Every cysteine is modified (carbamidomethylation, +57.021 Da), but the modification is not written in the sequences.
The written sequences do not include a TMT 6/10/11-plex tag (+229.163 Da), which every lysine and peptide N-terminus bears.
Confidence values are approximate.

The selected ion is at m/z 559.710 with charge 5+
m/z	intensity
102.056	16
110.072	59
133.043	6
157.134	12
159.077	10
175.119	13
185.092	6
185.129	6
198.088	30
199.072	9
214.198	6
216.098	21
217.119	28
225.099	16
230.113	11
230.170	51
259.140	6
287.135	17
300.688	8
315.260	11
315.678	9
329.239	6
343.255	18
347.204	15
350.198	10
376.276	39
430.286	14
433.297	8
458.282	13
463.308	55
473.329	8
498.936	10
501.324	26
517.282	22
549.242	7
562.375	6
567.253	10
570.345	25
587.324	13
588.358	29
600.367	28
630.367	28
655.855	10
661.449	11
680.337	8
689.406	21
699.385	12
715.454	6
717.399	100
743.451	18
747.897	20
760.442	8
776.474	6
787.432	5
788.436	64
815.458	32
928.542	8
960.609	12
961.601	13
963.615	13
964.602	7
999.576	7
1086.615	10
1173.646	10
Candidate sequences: {"LSASEALGSAALPSHSSAISQHSK": "99%"}
Modifications: only the fixed ones
Chemical formula: C114[13C]8H202N32[15N]2O40
Calculated mass: 2793.5027 Da
Share of listed intensity explained: 74%
Backbone bonds with an ion: 16 of 23
Protein's organism: Mus musculus
Peak identities:
376.276  y1
463.308  y2
600.367  y3
300.688  y3 2+
815.458  y5
928.542  y6
999.576  y7
1086.615  y8
1173.646  y9
587.324  y9 2+
655.855  y10 2+
747.897  y12 2+
498.936  y12 3+
343.255  b1
430.286  b2
501.324  b3
588.358  b4
717.399  b5
788.436  b6
570.345  b4-H2O
699.385  b5-H2O
315.260  a1
473.329  a3
689.406  a5
760.442  a6
157.134  int AL-CO
159.077  int SA
185.092  int PS
185.129  int AL
198.088  int SQ-H2O
216.098  int SQ
225.099  int SH
230.113  int SAA
287.135  int GSAA
567.253  int PSHSSA
102.056  Imm-E
110.072  Imm-H
230.170  cleaved tag

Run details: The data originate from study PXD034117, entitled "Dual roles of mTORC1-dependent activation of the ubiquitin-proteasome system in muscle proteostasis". Species: Mus musculus. Recorded for this sample: material: skeletal muscle. Protease for the digest: trypsin. Measurements were performed with Q Exactive HF as the instrument.